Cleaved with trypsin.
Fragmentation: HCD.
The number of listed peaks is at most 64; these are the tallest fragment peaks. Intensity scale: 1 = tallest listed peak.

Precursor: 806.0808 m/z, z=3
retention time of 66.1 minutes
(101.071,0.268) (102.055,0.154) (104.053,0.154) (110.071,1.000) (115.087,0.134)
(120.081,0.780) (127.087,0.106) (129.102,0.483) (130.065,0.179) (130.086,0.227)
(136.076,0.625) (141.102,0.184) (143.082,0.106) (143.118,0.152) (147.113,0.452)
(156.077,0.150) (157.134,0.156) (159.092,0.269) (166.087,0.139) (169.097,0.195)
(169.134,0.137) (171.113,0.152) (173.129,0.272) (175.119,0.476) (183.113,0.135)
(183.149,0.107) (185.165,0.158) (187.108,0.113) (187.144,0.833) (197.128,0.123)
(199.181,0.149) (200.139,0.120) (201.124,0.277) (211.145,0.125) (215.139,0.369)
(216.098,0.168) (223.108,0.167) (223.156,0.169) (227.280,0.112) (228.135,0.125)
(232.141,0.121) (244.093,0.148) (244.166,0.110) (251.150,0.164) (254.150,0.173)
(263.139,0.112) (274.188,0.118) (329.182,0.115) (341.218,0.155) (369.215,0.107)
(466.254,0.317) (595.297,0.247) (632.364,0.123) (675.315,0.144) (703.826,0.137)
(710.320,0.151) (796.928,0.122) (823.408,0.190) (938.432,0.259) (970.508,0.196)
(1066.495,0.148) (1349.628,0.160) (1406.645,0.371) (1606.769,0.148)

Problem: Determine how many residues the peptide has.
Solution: 22 amino acid residues.

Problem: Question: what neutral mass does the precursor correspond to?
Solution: Neutral mass: 2415.221 Da; formula: (m/z − 1.00728) × 3.

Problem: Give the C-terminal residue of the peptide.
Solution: R = arginine.

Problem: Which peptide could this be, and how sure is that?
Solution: TINPTGIISIGPWQDLDEPHGR
Certainty: confident

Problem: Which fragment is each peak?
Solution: 101.071 imm(Q), 102.055 imm(E), 110.071 imm(H), 159.092 imm(W), 175.119 y1, 187.144 a2, 197.128 b2-H2O, 215.139 b2, 232.141 y2, 329.182 b3, 369.215 internal PTGI, 466.254 y4, 595.297 y5, 675.315 y11^2, 703.826 y12^2, 710.320 y6, 823.408 y7, 938.432 y8, 1066.495 y9, 1349.628 y11, 1406.645 y12, 1606.769 y14

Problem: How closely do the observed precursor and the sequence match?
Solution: The theoretical value, m/z 806.0800, yields a relative error of +1.0 ppm.